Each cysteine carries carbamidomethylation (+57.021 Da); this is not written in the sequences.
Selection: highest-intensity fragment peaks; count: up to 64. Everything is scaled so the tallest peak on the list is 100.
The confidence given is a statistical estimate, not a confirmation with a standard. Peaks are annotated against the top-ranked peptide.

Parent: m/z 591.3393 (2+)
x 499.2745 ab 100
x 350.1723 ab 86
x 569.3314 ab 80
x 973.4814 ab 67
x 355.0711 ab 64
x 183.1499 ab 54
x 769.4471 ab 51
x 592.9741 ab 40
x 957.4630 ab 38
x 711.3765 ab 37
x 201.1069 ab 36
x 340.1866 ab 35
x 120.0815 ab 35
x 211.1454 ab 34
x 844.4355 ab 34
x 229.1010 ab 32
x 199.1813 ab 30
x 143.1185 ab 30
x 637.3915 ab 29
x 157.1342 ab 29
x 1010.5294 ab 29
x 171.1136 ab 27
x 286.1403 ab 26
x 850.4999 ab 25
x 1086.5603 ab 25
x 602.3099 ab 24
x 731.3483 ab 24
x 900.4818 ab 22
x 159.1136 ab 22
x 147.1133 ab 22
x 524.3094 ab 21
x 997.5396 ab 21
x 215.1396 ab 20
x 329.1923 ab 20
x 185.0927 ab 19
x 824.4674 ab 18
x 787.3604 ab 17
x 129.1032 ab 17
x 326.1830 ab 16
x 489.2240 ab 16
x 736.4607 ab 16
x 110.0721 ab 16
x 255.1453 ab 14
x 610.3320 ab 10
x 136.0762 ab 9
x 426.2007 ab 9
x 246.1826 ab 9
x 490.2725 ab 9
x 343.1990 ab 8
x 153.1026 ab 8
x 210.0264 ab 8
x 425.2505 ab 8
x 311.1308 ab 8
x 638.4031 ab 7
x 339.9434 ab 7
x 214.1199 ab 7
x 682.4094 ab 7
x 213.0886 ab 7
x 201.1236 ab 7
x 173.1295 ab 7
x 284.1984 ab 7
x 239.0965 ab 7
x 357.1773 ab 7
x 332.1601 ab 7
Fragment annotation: 129.1032 [y1-H2O], 147.1133 [y1], 157.1342 [a2], 246.1826 [y2], 490.2725 [y9-H2O^2], 499.2745 [y9^2], 569.3314 [y5], 682.4094 [y6], 769.4471 [y7], 900.4818 [y8], 997.5396 [y9]
Peptide: AIPMSIPPEVK
Est. probability: 99%
Calculated monoisotopic mass: 1180.6526 Da
Intensity explained: 23%
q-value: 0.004
Source protein: Alpha-1-antitrypsin (SERPINA1, P01009)
Location: 379-389
Termini: one end was not made by the enzyme

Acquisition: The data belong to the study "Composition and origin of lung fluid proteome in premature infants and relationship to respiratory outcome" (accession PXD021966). The biological source of the sample is Homo sapiens. Experimental condition: material: tracheal aspirate; clinical group: intubated premature infant with lung injury. Proteins were digested with trypsin. MS2 spectra: HCD, acquired on Q Exactive.